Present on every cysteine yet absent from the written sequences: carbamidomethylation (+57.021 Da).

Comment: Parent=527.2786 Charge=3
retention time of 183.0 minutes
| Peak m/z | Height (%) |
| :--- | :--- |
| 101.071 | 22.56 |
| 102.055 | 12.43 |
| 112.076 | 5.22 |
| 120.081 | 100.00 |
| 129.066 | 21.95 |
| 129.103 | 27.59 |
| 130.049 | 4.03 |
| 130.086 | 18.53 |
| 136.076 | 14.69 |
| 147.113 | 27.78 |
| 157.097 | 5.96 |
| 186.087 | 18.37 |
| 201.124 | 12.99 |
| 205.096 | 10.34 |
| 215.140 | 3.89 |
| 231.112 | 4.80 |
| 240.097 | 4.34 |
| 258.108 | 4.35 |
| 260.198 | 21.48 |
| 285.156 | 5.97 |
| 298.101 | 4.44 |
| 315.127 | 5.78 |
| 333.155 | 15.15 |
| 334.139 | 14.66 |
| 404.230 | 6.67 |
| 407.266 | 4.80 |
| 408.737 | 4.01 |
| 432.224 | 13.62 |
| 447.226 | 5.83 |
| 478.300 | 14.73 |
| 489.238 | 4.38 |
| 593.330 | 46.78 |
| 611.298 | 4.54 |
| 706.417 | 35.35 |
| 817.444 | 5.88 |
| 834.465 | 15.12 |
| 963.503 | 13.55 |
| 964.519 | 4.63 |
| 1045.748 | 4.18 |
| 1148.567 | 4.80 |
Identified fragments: 147.11 = y1 +K, 260.20 = y2 +L, 407.27 = y3 +F, 478.30 = y4 +A, 593.33 = y5 +D, 706.42 = y6 +I, 834.47 = y7 +Q, 963.50 = y8 +E, 129.07 = b2 +GA, 333.16 = b4 +FG, 432.22 = b5 +V, 489.24 = b6 +G, 129.10 = y1-H2O, 130.09 = y1-NH3, 817.44 = y7-NH3, 408.74 = y7-H2O++, 101.07 = a2, 404.23 = a5, 157.10 = internal GV, 186.09 = internal GQ, 205.10 = internal FG, 240.10 = internal QE-H2O, 258.11 = internal QE, 285.16 = internal VGQ, 315.13 = internal GQE, 334.14 = internal DAF, 447.23 = internal IDAF, 102.06 = Imm-E, 120.08 = Imm-F
Sequence: GAFGVGQEQIDAFLK, very high
Molecular formula: C72H110N18O22
Share of listed intensity explained: 88%
Backbone bonds with an ion: 12 of 14
From protein: CCR4-NOT transcription complex subunit 1 (CNOT1, A5YKK6)
Residues: 194-208
Species: Homo sapiens
Measured neutral mass: 1578.814 Da
Stretches of unproven order: G1-A2, F3-G4

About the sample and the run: Material from Homo sapiens was analysed. Experimental condition: material: colorectal tissue, microdissected cells (FFPE); clinical group: cancer. Digestion of the proteins employed trypsin. Note that fragmentation was by HCD.